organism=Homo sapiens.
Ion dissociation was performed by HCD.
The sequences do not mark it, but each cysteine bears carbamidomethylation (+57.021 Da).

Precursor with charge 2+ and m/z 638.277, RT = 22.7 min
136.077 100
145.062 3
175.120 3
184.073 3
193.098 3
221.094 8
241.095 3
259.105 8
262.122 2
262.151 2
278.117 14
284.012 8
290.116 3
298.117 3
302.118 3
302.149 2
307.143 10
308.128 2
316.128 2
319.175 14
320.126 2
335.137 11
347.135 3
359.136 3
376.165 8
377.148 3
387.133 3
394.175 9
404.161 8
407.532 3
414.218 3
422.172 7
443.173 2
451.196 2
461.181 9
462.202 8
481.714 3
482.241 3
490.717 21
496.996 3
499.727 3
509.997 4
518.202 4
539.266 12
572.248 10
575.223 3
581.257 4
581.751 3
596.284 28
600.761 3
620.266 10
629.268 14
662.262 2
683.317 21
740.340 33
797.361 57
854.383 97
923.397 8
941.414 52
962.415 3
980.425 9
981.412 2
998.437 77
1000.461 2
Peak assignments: immonium Y 136.077 | int(GS) 145.062 | y1 175.120 | int(GY-CO) 193.098 | int(GY) 221.094 | int(GSGG) 259.105 | y2 262.151 | b3 278.117 | int(YGS-H2O) 290.116 | y3-NH3 302.149 | a4 307.143 | int(YGS) 308.128 | y3 319.175 | b4 335.137 | a5 394.175 | b5-H2O 404.161 | b5 422.172 | b6-H2O 461.181 | y11-H2O(2+) 462.202 | y4 482.241 | y12-H2O(2+) 490.717 | y12(2+) 499.727 | b7-H2O 518.202 | y5 539.266 | y13-H2O(2+) 572.248 | b8-H2O 575.223 | y13(2+) 581.257 | y6 596.284 | y14-H2O(2+) 600.761 | precursor-H2O(2+) 629.268 | b9-H2O 662.262 | y7 683.317 | y8 740.340 | y9 797.361 | y10 854.383 | y11-H2O 923.397 | y11 941.414 | y12-H2O 980.425 | y12-NH3 981.412 | y12 998.437
Suggested sequence: GGYGSGGGSGGYGSR
Confidence: almost certain, 99%
Modified residues: none | Chemical formula: C51H74N18O21 | Bonds covered: 13 of 14 | Species: Homo sapiens